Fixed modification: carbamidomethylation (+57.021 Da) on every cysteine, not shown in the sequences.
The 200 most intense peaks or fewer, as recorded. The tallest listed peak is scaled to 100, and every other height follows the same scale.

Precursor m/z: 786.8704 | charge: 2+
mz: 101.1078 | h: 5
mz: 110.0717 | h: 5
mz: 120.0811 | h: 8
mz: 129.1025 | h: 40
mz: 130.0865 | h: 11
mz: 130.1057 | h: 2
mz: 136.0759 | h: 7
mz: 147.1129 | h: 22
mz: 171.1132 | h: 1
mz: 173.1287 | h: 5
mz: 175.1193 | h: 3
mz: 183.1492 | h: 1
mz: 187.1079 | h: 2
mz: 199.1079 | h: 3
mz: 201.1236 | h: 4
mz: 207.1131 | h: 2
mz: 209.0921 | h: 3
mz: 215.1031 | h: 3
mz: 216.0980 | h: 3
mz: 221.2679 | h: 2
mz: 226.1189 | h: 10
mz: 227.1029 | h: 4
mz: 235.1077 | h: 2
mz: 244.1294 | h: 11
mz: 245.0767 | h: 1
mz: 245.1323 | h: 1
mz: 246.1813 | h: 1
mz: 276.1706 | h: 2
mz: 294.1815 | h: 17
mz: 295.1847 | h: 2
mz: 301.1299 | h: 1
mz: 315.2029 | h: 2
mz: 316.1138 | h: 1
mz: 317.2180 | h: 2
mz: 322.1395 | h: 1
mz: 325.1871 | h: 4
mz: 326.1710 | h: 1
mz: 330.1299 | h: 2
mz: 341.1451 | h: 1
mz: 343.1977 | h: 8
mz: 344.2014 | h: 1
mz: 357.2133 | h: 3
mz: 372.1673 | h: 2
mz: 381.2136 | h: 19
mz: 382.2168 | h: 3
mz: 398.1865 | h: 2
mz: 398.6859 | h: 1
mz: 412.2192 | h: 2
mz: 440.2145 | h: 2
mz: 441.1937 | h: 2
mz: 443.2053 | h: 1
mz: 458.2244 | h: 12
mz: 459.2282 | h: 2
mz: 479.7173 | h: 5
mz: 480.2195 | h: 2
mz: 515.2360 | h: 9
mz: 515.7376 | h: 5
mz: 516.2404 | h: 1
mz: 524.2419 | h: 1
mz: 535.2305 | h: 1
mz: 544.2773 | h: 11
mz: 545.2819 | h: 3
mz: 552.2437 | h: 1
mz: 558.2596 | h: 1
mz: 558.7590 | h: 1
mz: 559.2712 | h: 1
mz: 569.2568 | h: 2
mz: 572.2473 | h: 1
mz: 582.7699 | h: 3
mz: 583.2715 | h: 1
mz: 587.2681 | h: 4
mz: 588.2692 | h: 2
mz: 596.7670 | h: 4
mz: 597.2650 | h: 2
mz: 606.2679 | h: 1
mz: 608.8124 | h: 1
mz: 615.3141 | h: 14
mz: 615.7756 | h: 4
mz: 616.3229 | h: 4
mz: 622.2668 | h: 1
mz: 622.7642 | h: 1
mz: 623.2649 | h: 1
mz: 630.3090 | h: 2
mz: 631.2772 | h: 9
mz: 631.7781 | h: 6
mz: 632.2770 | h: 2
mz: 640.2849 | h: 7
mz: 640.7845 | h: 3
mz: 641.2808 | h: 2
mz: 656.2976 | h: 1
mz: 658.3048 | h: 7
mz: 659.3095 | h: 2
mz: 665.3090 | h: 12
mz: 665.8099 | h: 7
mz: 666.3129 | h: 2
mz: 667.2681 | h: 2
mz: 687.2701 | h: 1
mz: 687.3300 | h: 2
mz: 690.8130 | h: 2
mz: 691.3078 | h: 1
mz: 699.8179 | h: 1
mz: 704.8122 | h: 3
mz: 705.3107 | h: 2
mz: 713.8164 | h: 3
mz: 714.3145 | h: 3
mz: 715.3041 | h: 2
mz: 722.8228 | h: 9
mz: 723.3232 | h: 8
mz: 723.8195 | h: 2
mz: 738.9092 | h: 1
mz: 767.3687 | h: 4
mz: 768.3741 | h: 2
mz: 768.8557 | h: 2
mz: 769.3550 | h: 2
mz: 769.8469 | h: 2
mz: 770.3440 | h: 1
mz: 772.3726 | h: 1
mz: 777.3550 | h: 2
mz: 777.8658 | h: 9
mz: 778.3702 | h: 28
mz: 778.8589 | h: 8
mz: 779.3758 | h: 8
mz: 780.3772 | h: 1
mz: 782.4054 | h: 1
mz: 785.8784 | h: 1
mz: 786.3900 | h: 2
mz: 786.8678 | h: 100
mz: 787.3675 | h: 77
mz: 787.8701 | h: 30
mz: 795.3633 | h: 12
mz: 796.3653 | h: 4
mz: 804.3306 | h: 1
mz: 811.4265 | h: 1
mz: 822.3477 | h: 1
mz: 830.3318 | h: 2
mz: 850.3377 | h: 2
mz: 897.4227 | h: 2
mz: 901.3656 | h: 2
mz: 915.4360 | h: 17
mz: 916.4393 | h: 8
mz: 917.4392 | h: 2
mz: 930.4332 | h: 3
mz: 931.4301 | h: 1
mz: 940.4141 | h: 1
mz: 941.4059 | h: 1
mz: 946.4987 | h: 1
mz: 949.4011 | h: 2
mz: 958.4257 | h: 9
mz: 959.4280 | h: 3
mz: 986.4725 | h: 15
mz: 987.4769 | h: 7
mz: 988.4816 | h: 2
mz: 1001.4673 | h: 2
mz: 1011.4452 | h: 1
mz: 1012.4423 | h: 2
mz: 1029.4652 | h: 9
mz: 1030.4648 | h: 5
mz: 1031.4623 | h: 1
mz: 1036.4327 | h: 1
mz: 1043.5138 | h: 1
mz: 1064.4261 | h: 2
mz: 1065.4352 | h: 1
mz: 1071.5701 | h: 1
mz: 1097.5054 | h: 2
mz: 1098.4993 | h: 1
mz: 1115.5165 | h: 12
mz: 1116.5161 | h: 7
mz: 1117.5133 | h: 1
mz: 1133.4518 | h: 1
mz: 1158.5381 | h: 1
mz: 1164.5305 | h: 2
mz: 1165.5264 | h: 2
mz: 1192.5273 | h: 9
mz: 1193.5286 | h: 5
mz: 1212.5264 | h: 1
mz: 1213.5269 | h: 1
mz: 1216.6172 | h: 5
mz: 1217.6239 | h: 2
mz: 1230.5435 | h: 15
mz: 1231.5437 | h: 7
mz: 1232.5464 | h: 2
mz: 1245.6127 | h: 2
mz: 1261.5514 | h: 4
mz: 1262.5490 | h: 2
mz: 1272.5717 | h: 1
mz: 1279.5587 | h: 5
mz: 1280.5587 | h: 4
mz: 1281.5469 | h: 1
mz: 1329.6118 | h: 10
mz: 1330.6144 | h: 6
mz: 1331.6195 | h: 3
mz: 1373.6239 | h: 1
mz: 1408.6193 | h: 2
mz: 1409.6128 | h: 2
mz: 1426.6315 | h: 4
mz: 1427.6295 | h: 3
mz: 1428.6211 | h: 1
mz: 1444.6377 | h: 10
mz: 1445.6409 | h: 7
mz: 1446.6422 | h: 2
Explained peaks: 147.1129 (y1 +K), 294.1815 (y2 +F), 381.2136 (y3 +S), 544.2773 (y4 +Y), 615.3141 (y5 +A), 778.3702 (y6 +Y), 915.4360 (y7 +H), 986.4725 (y8 +A), 1115.5165 (y9 +E), 558.2596 (y9²⁺), 1230.5435 (y10 +D), 615.7756 (y10²⁺), 1329.6118 (y11 +V), 665.3090 (y11²⁺), 1444.6377 (y12 +D), 722.8228 (y12²⁺), 244.1294 (b2 +KD), 343.1977 (b3 +V), 458.2244 (b4 +D), 587.2681 (b5 +E), 658.3048 (b6 +A), 795.3633 (b7 +H), 398.1865 (b7²⁺), 958.4257 (b8 +Y), 479.7173 (b8²⁺), 1029.4652 (b9 +A), 515.2360 (b9²⁺), 1192.5273 (b10 +Y), 596.7670 (b10²⁺), 1279.5587 (b11 +S), 640.2849 (b11²⁺), 1426.6315 (b12 +F), 713.8164 (b12²⁺), 129.1025 (y1-H2O), 130.0865 (y1-NH3), 276.1706 (y2-H2O), 897.4227 (y7-H2O), 1097.5054 (y9-H2O), 1212.5264 (y10-H2O), 656.2976 (y11-H2O²⁺), 226.1189 (b2-H2O), 227.1029 (b2-NH3), 325.1871 (b3-H2O), 326.1710 (b3-NH3), 440.2145 (b4-H2O), 441.1937 (b4-NH3), 569.2568 (b5-H2O), 777.3550 (b7-H2O), 940.4141 (b8-H2O), 941.4059 (b8-NH3), 1011.4452 (b9-H2O), 1012.4423 (b9-NH3), 1261.5514 (b11-H2O), 631.2772 (b11-H2O²⁺), 1408.6193 (b12-H2O), 704.8122 (b12-H2O²⁺), 101.1078 (a1), 315.2029 (a3), 559.2712 (a5), 630.3090 (a6), 767.3687 (a7), 930.4332 (a8), 1001.4673 (a9), 1164.5305 (a10), 777.8658 (prec-H2O²⁺), 786.8678 (prec²⁺), 187.1079 (internal DV-CO), 207.1131 (internal YA-CO), 215.1031 (internal DV), 235.1077 (internal YA), 245.0767 (internal DE), 301.1299 (internal HY), 316.1138 (internal DEA), 322.1395 (internal AYS), 330.1299 (internal DVD), 372.1673 (internal AHY), 443.2053 (internal AHYA), 535.2305 (internal HYAY), 110.0717 (imm. H), 120.0811 (imm. F), 136.0759 (imm. Y), 130.1057 (y1-H2O+i), 245.1323 (b2+i), 295.1847 (y2+i), 344.2014 (b3+i), 382.2168 (y3+i), 398.6859 (b7²⁺+i), 459.2282 (b4+i), 480.2195 (b8²⁺+i), 515.7376 (b9²⁺+i), 516.2404 (b9²⁺+2i), 545.2819 (y4+i), 558.7590 (y9²⁺+i), 588.2692 (b5+i), 597.2650 (b10²⁺+i), 616.3229 (y5+i), 631.7781 (b11-H2O²⁺+i), 632.2770 (b11-H2O²⁺+2i), 640.7845 (b11²⁺+i), 641.2808 (b11²⁺+2i), 659.3095 (b6+i), 665.8099 (y11²⁺+i), 666.3129 (y11²⁺+2i), 705.3107 (b12-H2O²⁺+i), 714.3145 (b12²⁺+i), 723.3232 (y12²⁺+i), 723.8195 (y12²⁺+2i), 768.3741 (a7+i), 779.3758 (y6+i), 780.3772 (y6+2i), 787.3675 (prec²⁺+i), 787.8701 (prec²⁺+2i), 796.3653 (b7+i), 916.4393 (y7+i), 917.4392 (y7+2i), 931.4301 (a8+i), 959.4280 (b8+i), 987.4769 (y8+i), 988.4816 (y8+2i), 1030.4648 (b9+i), 1031.4623 (b9+2i), 1098.4993 (y9-H2O+i), 1116.5161 (y9+i), 1117.5133 (y9+2i), 1165.5264 (a10+i), 1193.5286 (b10+i), 1213.5269 (y10-H2O+i), 1231.5437 (y10+i), 1232.5464 (y10+2i), 1262.5490 (b11-H2O+i), 1280.5587 (b11+i), 1330.6144 (y11+i), 1331.6195 (y11+2i), 1409.6128 (b12-H2O+i), 1427.6295 (b12+i), 1428.6211 (b12+2i), 1445.6409 (y12+i), 1446.6422 (y12+2i)
Sequences that fit:
* KDVDEAHYAYSFK - 0.99
Modified residues: none; Calculated mass: 1571.7256 Da; Precursor error: +0.4 ppm; Intensity explained: 88%; Cleavages seen: 12 of 12; Protein's organism: Homo sapiens; Neutral mass: 1571.726 Da; Residues whose order the peaks leave open: none

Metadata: The analysed material came from Homo sapiens. Experimental condition: material: bladder tissue; method: LC-MS/MS, Q Exactive HF. Enzyme used for proteolysis: trypsin. Fragmentation | HCD.